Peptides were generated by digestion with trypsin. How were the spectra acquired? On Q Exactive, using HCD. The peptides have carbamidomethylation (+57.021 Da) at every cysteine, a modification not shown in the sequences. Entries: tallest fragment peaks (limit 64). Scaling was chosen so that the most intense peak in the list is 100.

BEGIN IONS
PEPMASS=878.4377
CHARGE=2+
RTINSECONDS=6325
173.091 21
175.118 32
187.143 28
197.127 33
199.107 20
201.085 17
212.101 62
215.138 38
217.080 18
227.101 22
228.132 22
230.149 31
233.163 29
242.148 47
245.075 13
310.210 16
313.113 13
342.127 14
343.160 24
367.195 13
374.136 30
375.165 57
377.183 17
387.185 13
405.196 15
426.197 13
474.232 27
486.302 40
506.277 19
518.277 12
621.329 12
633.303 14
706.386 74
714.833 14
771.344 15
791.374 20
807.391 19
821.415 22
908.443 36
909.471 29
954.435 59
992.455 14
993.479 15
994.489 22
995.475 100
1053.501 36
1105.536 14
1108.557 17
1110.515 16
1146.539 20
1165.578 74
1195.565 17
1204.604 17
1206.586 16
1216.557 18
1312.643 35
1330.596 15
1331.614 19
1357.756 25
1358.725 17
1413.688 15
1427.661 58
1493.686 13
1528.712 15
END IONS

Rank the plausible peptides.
{"LNDTFGLSSN[+0.9840]GYPTIR": "90%"}

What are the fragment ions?
y1+ at 175.118, y4+ at 486.302, y6+ at 706.386, y7+ at 821.415, y8+ at 908.443, y9+ at 995.475, y10+ at 1108.557, y11+ at 1165.578, y12+ at 1312.643, y13+ at 1413.688, y14+ at 1528.712, b2+ at 228.132, b3+ at 343.160, b4-H2O+ at 426.197

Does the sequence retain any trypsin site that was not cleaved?
No, none.